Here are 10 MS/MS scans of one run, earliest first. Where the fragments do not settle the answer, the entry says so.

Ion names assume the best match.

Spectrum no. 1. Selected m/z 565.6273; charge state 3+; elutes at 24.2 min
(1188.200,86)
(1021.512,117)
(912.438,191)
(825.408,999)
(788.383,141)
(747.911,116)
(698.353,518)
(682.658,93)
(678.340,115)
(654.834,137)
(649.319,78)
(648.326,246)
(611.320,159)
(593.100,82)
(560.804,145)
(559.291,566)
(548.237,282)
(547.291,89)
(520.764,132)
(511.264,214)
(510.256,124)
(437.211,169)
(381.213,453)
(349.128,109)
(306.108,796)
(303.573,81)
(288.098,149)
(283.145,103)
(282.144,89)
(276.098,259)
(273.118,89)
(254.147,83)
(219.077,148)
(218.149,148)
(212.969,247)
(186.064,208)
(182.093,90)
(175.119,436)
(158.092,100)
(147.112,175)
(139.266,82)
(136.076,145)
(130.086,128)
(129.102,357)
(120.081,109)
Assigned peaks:
175.119  y1
648.326  y6
1021.512  y10
511.264  y10++
560.804  y11++
611.320  y12++
654.834  y13++
698.353  y14++
158.092  y1-NH3
182.093  b2-H2O
282.144  b3-NH3
559.291  precursor-H2O+++
Top candidate: QAVSSTVSSAKDTVASR at M+1
Chance of being right: 0.90
Close rivals: none close

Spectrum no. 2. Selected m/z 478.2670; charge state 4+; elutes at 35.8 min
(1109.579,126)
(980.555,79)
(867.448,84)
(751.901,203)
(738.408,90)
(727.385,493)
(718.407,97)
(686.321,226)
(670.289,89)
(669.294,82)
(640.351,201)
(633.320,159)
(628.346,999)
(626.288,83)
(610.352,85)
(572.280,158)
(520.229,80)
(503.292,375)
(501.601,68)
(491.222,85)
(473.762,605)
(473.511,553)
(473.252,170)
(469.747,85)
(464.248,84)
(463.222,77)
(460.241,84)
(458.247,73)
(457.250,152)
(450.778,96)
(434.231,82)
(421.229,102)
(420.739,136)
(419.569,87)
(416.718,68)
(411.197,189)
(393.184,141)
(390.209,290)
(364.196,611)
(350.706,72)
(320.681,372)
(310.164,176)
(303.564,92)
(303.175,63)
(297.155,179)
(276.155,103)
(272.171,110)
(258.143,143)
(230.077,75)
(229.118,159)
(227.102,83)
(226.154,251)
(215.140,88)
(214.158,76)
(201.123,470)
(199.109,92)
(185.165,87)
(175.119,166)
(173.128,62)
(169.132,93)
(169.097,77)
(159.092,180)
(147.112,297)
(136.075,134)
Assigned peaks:
175.119  y1
303.175  y2
390.209  y3
503.292  y4
640.351  y5
320.681  y5++
727.385  y6
364.196  y6++
420.739  y7++
258.143  b3
610.352  b7-H2O
473.762  precursor-NH3++++
Top candidate: ASVLLGSRGLDISHISQR at M+1
Chance of being right: 0.90
Close rivals: none close

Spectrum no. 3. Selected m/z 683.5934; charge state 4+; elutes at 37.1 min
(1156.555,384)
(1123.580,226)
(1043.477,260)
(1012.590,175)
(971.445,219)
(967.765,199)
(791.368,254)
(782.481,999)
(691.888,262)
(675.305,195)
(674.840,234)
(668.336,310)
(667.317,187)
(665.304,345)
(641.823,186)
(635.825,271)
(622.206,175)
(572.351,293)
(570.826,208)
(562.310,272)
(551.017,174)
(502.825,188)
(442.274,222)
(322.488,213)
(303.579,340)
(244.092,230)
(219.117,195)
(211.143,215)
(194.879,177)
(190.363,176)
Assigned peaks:
572.351  y5
782.481  y7
442.274  y8++
1012.590  y9
570.826  y10++
691.888  y12++
668.336  b7
971.445  b10
562.310  y10-NH3++
1156.555  b22-H2O++
211.143  int PI
Top candidate: SGISHSVTSDM[Oxidation]QTIEQETPITAKPR at M+2
Chance of being right: 0.90
Close rivals: none close

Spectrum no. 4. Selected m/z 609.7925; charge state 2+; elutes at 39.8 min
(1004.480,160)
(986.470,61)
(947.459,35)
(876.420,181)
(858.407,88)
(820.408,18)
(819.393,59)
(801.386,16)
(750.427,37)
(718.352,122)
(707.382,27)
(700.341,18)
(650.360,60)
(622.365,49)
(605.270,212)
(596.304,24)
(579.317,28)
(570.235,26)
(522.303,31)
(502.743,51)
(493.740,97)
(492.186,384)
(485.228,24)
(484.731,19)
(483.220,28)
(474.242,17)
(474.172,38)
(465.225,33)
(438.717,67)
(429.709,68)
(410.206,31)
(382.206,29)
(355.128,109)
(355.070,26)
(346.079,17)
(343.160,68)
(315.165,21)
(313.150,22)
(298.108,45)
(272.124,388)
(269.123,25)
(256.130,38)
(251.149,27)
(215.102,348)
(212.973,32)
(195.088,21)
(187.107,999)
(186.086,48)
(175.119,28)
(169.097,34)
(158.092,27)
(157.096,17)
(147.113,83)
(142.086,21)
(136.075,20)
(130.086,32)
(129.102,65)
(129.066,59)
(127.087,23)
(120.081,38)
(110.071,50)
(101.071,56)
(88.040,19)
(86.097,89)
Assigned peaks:
147.113  y1
298.108  y2
355.128  y3
492.186  y4
605.270  y5
718.352  y6
410.206  y7++
876.420  y8
438.717  y8++
947.459  y9
1004.480  y10
502.743  y10++
215.102  b2
272.124  b3
343.160  b4
129.102  y1-H2O
130.086  y1-NH3
801.386  y7-H2O
858.407  y8-H2O
429.709  y8-H2O++
465.225  y9-H2O++
986.470  y10-H2O
493.740  y10-H2O++
483.220  b6-H2O
596.304  b7-H2O
88.040  a1
187.107  a2
315.165  a4
101.071  int GA-CO
129.066  int GA
157.096  int VG
186.086  int GAG
195.088  int HG
251.149  int LH
346.079  int HGC[Trioxidation]
86.097  imm(L/I)
110.071  imm(H)
Top candidate: DVGAGTLLHGC[Trioxidation]K
Chance of being right: 0.90
Close rivals: none close

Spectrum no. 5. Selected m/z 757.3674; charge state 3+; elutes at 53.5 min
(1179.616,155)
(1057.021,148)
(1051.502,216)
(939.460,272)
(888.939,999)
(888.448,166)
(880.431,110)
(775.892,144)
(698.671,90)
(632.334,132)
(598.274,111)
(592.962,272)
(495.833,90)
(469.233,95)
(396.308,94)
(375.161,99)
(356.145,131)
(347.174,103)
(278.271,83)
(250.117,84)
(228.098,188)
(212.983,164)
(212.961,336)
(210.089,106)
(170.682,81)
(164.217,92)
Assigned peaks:
632.334  y5
888.448  y7
1051.502  y8
1179.616  y9
775.892  y12++
888.939  y14++
939.460  y15++
880.431  y14-NH3++
228.098  b3-H2O
375.161  b4-H2O
356.145  int PEE
598.274  int PEELE
Top candidate: GTSFTPEELEKYQQLNSE[Methyl]R
Chance of being right: 0.35
Close rivals: none of these, 0.65

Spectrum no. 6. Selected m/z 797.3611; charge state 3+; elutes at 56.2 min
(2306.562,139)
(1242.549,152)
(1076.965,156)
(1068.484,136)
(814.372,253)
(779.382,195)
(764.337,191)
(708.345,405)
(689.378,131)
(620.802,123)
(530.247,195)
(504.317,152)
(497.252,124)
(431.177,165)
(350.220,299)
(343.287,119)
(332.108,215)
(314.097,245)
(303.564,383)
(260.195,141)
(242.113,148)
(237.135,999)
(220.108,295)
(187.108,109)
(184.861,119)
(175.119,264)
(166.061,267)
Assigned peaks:
260.195  y2
1068.484  y9
1242.549  y10
237.135  b2
350.220  b3
497.252  b4
Top candidate: VHIM[Oxidation]WPNDHC[Propionamide]SEYGADWLK at M+2
Chance of being right: 0.80
Close rivals: VHIM[Oxidation]WPN[Deamidated]DHC[Propionamide]SEYGADWLK at M+1, 0.05; none of these, 0.15
Either deamidation, or the instrument picked a heavier isotope.
Probably mixed in: DSEVVLC[Propionamide]GGTESM[Oxidation]SQAPYC[Propionamide]VR/3 at m/z 797.02, with y1 175.119, b3 332.108, b4 431.177, b5 530.247, y5 708.345, y6 779.382

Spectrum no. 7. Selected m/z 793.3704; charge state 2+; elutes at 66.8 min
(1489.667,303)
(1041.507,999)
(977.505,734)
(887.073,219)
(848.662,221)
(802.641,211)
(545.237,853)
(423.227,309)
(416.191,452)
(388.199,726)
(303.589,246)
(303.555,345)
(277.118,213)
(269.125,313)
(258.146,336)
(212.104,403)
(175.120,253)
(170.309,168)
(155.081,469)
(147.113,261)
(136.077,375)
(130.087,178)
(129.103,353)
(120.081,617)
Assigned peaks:
147.113  y1
423.227  y3
1041.507  y8
155.081  b2
212.104  b3
269.125  b4
416.191  b5
545.237  b6
129.103  y1-H2O
130.087  y1-NH3
258.146  y2-H2O
977.505  y8-CH4SO
388.199  a5
277.118  int FE
120.081  imm(F)
Top candidate: PGGGFEPNFM[Oxidation]LFEK
Chance of being right: 0.98
Close rivals: none close

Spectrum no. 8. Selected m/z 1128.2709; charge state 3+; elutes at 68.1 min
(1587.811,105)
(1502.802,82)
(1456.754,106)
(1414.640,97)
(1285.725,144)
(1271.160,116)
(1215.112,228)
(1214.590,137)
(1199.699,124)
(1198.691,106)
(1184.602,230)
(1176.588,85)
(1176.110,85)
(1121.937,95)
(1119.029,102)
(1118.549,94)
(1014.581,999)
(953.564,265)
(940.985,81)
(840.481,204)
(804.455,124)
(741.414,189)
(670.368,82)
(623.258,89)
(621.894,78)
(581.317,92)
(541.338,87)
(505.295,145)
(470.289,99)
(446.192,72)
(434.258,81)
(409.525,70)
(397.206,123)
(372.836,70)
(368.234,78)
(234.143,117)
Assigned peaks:
234.143  y2
434.258  y4
505.295  y5
804.455  y8
1014.581  y10
1198.691  y12
1285.725  y13
1214.590  y23++
1271.160  y24++
470.289  b4
541.338  b5
670.368  b6
741.414  b7
840.481  b8
953.564  b9
940.985  b17++
1118.549  b21-H2O++
1119.029  b21-NH3++
1121.937  precursor-NH3+++
397.206  int PIGE
623.258  int PDHC[Propionamide]V
1199.699  y12 M+1
Top candidate: VLKEAEAVIPDHC[Propionamide]VFASNTSALPIGEIATVSK at M+2
Chance of being right: 0.85
Close rivals: VLKEAEAVIPDHC[Propionamide]VFASN[Deamidated]TSALPIGEIATVSK at M+1, 0.05
Either deamidation, or the instrument picked a heavier isotope.

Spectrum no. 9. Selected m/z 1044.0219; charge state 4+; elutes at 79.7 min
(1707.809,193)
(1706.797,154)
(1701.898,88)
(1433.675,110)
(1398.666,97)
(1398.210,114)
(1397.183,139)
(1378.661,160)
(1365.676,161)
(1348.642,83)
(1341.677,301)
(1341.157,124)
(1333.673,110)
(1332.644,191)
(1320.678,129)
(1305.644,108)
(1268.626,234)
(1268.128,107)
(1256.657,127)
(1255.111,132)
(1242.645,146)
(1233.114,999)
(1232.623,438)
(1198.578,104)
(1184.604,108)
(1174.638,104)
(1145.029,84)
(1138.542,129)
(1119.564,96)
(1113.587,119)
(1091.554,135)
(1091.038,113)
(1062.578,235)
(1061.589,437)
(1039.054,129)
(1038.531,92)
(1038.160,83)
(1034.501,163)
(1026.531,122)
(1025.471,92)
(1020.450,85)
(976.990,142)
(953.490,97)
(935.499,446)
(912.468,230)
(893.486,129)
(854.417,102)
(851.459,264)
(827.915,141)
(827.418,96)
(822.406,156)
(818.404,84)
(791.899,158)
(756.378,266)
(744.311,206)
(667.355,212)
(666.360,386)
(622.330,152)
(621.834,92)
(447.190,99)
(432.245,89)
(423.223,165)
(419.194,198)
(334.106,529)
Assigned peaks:
1242.645  y11
621.834  y11++
756.378  y14++
791.899  y15++
827.418  y16++
912.468  y18++
976.990  y19++
1026.531  y20++
1091.038  y21++
1232.623  y23++
1268.128  y24++
1332.644  y25++
1341.677  y37+++
744.311  b6
1378.661  b12
818.404  b14++
1706.797  b15
1398.666  b26-NH3++
423.223  int PPLD
622.330  y11++ M+1
827.915  y16++ M+1
1233.114  y23++ M+1
1268.626  y24++ M+1
1707.809  b15 M+1
Top candidate: FHSGWEPPLDVLQEAPWEVEGLAAPGDEPAPVSRPSFR at M+3
Chance of being right: 0.90
Close rivals: none close

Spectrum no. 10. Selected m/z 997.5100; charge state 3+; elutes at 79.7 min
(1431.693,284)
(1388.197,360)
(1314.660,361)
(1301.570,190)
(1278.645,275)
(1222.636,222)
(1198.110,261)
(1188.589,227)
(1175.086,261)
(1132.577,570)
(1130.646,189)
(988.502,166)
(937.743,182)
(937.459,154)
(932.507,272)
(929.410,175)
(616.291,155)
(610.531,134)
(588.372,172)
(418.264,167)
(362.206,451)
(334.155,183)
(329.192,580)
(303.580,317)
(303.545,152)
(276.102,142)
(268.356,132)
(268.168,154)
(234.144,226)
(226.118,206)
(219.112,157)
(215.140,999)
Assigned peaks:
234.144  y2
588.372  y5
1132.577  y20++
1278.645  y22++
215.140  b2
362.206  b3
1188.589  y21-NH3++
Top candidate: TLFAYEGTNEDELTFKEGEIIQLISK at M+2
Chance of being right: 0.60
Close rivals: none of these, 0.40

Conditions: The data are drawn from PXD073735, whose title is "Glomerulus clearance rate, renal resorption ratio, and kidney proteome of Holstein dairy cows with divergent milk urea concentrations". Sample species: Bos taurus. Experimental condition: strain: German Holstein; material: kidney cortex and medulla; medium: total mixed ration, 15% crude protein. The protein sample was treated with trypsin for digestion. The data come from Q Exactive HF.